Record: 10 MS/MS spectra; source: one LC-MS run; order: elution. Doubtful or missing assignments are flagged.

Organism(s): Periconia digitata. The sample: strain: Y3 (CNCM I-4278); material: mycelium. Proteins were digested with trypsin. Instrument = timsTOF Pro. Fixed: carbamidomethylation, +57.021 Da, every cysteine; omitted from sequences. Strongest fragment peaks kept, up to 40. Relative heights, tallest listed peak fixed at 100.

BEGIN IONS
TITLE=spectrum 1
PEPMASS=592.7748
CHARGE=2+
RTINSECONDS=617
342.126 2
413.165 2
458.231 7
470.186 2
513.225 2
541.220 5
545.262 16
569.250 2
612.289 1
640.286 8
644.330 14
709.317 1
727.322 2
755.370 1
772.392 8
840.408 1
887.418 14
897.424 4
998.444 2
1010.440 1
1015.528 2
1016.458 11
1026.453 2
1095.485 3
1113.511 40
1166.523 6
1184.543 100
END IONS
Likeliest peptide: APEDQVSPADR, 99%
Mass error: -10.0 ppm
Matched intensity: 94%
Cleavages seen: 8 of 10
Measured neutral mass: 1183.535 Da
Fragment annotation: 342.126 is int(PED); 413.165 is b4+; 458.231 is y4+; 470.186 is int(PEDQ); 513.225 is a5+; 541.220 is b5+; 545.262 is y5+; 569.250 is int(PEDQV); 640.286 is b6+; 644.330 is y6+; 709.317 is b7-H2O+; 727.322 is b7+; 755.370 is y7-NH3+; 772.392 is y7+; 887.418 is y8+; 998.444 is y9-H2O+; 1010.440 is b10+; 1016.458 is y9+; 1095.485 is y10-H2O+; 1113.511 is y10+; 1184.543 is prec+

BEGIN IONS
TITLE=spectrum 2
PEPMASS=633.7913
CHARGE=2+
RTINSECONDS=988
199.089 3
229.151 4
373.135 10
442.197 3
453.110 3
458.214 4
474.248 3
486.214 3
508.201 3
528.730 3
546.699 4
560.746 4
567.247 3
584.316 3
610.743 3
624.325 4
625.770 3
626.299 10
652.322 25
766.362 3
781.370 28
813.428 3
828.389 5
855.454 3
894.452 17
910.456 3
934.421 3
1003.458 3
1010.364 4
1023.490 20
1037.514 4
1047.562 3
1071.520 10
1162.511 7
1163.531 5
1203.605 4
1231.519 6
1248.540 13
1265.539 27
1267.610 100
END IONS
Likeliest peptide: NEELEEQTFK, 85%
Mass error: -7.5 ppm
Matched intensity: 28%
Cleavages seen: 4 of 9
Measured neutral mass: 1265.568 Da
Fragment annotation: 373.135 is b3+; 486.214 is b4+; 652.322 is y5+; 781.370 is y6+; 894.452 is y7+; 1023.490 is y8+

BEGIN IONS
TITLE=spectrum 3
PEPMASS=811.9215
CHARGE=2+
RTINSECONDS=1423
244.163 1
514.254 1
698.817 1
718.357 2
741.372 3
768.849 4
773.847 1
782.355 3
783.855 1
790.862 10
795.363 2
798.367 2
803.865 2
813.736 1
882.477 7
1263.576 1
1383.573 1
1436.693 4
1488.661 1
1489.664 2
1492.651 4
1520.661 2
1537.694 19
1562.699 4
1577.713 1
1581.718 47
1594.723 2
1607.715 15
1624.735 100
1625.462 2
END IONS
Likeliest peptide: VLDGEAGVPPGSLQAGR, 45%
Measured neutral mass: 1621.828 Da
Fragment annotation: 514.254 is b5+; 741.372 is b8+; 882.477 is y9+

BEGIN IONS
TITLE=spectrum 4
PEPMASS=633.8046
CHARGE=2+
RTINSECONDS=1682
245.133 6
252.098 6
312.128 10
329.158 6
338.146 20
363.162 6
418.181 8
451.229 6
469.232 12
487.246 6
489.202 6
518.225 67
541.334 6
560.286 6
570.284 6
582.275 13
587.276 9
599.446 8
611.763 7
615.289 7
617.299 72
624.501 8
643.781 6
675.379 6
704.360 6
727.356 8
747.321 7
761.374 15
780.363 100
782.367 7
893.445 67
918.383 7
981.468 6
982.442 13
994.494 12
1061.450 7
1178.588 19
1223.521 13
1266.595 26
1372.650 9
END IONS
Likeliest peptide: GGGTTLYVTGFGH, 90%
Mass error: -7.4 ppm
Matched intensity: 47%
Cleavages seen: 4 of 12
Measured neutral mass: 1265.595 Da
Fragment annotation: 363.162 is int(TGFG); 469.232 is b6-H2O+; 487.246 is b6+; 617.299 is y6+; 780.363 is y7+; 893.445 is y8+; 994.494 is y9+; 1266.595 is prec+

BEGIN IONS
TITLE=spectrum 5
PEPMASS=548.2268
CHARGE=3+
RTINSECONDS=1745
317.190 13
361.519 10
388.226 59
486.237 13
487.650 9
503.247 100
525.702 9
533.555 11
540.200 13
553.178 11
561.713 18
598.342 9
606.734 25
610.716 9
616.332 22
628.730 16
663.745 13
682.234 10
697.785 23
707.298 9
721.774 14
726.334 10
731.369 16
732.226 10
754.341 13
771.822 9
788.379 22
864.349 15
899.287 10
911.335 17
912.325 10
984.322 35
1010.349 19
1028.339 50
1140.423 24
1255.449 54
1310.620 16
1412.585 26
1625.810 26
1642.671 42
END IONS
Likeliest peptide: TESLLEEGDLDAAAR + an iron(III) ion in place of three protons (+52.911 Da) (site open), 90%
Measured neutral mass: 1641.659 Da
Fragment annotation: 317.190 is y3+; 388.226 is y4+; 486.237 is y5-NH3+; 503.247 is y5+; 598.342 is y6-H2O+; 606.734 is y11++; 616.332 is y6+; 697.785 is y13-H2O++; 731.369 is y7+; 788.379 is y8+; 912.325 is b8+; 1140.423 is b10+; 1255.449 is b11+; 1412.585 is y13+; 1642.671 is prec+

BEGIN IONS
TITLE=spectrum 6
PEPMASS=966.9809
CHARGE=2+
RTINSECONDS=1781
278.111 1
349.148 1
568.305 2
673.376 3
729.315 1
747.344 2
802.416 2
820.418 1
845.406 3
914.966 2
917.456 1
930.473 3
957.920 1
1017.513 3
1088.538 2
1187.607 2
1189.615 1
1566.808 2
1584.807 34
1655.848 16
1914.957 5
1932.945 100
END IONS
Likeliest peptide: NYAPTAQVASQEGAWLAR, 90%
Mass error: -0.9 ppm
Matched intensity: 92%
Cleavages seen: 8 of 17
Measured neutral mass: 1931.947 Da
Fragment annotation: 278.111 is b2+; 349.148 is b3+; 568.305 is int(PTAQVA); 673.376 is y6+; 729.315 is b7-NH3+; 802.416 is y7+; 845.406 is b8+; 930.473 is y8+; 1017.513 is y9+; 1088.538 is y10+; 1187.607 is y11+; 1566.808 is y15-H2O+; 1584.807 is y15+; 1655.848 is y16+; 1932.945 is prec+

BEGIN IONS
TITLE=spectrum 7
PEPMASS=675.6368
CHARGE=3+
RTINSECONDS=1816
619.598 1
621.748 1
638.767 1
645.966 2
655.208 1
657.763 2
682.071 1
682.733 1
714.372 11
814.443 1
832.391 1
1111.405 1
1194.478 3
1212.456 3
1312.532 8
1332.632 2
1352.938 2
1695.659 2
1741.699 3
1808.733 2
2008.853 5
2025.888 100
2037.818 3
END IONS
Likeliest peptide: LGICYQPPETVPNGDLAK plus an iron(III) ion in place of three protons (+52.911 Da), site not determined, 40%
Measured neutral mass: 2023.889 Da
Fragment annotation: 714.372 is y7+; 832.391 is b7+; 1111.405 is b9+; 1212.456 is b10+; 1741.699 is y15+

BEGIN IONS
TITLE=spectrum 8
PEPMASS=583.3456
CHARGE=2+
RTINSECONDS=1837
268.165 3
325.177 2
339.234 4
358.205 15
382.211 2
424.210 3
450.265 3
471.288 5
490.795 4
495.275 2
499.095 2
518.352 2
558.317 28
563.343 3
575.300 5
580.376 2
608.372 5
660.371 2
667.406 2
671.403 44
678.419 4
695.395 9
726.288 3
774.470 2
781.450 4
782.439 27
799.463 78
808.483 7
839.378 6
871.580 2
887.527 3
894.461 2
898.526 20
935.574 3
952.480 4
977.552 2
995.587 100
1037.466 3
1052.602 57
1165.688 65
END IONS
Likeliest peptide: LGPVQLSLPGGK, 99%
Mass error: -8.6 ppm
Matched intensity: 88%
Cleavages seen: 8 of 11
Measured neutral mass: 1164.677 Da
Fragment annotation: 268.165 is b3+; 358.205 is y4+; 471.288 is y5+; 558.317 is y6+; 580.376 is a6+; 608.372 is b6+; 667.406 is a7+; 671.403 is y7+; 695.395 is b7+; 781.450 is y8-H2O+; 782.439 is y8-NH3+; 799.463 is y8+; 808.483 is b8+; 887.527 is b9-H2O+; 898.526 is y9+; 995.587 is y10+; 1052.602 is y11+; 1165.688 is prec+

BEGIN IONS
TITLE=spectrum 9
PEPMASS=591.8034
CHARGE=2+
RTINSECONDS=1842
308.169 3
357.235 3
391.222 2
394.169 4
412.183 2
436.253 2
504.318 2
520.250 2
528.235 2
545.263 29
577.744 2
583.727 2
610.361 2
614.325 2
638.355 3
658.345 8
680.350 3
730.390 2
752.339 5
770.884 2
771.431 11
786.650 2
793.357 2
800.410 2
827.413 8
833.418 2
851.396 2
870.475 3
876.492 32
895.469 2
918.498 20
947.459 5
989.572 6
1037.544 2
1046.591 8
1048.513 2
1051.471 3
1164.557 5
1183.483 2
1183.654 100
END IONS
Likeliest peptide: YTFLLPGSER, 85%
Mass error: -13.4 ppm
Matched intensity: 26%
Cleavages seen: 4 of 9
Measured neutral mass: 1181.592 Da
Fragment annotation: 394.169 is b3-H2O+; 412.183 is b3+; 528.235 is y5-NH3+; 545.263 is y5+; 638.355 is b5+; 658.345 is y6+; 771.431 is y7+; 918.498 is y8+

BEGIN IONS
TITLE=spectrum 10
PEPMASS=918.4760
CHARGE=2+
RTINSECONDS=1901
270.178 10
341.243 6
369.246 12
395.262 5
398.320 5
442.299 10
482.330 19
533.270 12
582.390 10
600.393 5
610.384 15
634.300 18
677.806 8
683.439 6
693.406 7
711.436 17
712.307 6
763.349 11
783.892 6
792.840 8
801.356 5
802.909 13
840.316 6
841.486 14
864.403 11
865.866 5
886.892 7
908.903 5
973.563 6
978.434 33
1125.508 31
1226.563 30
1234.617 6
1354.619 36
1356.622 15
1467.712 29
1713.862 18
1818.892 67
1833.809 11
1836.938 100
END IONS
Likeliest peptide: GVLVIQTFNTETAESAR, 99%
Mass error: -2.7 ppm
Matched intensity: 51%
Cleavages seen: 10 of 16
Measured neutral mass: 1834.937 Da
Fragment annotation: 270.178 is b3+; 369.246 is b4+; 482.330 is b5+; 533.270 is y5+; 582.390 is a6+; 610.384 is b6+; 634.300 is y6+; 677.806 is y12++; 683.439 is a7+; 711.436 is b7+; 763.349 is y7+; 783.892 is y14++; 841.486 is b8-NH3+; 864.403 is y8+; 978.434 is y9+; 1125.508 is y10+; 1226.563 is y11+; 1354.619 is y12+; 1467.712 is y13+